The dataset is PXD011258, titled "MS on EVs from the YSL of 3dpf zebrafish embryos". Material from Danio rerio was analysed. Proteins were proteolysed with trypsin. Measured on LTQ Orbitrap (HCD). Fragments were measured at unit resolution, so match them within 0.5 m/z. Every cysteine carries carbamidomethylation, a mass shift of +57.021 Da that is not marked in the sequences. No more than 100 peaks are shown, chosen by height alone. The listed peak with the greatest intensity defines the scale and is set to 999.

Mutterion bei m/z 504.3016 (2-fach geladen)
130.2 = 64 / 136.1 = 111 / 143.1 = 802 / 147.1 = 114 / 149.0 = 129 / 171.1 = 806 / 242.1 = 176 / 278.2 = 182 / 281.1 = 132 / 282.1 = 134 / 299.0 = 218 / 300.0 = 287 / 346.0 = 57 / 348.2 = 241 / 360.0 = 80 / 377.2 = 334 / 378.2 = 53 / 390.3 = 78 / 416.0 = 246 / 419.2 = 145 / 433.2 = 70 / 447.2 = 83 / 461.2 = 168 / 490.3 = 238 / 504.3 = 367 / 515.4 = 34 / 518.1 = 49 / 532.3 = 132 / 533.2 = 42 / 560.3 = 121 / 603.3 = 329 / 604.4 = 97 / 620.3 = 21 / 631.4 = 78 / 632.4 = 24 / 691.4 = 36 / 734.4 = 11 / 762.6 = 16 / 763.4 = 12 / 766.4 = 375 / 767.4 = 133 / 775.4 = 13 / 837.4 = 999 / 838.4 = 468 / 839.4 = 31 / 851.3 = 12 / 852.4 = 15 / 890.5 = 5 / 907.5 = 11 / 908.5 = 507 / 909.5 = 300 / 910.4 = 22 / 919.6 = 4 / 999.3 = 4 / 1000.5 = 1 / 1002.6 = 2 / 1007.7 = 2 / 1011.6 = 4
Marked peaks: y1 +K at 147.1; y2 +M at 278.2; y3 +V at 377.2; y4 +I at 490.3; y5 +L at 603.3; y6 +Y at 766.4; y7 +A at 837.4; y7 2+ at 419.2; y8 +A at 908.5; b2 +VA at 171.1; b3 +A at 242.1; b6 +YLI at 631.4; y1-NH3 at 130.2; a2 at 143.1; imm(Y) at 136.1; y3 isotope at 378.2; y5 isotope at 604.4; b6 isotope at 632.4; y6 isotope at 767.4; y7 isotope at 838.4; y8 isotope at 909.5
Best candidate: VAAYLIVMK (99%)
Formula: C48H82N10O11S
Explained intensity: 69%
Backbone bonds with an ion: 8 of 8
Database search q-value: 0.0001
From protein: Apolipoprotein Bb, tandem duplicate 1 isoform X1 (apobb.1, A0A8M2B7H0)
Residues: 540-548
Species: Danio rerio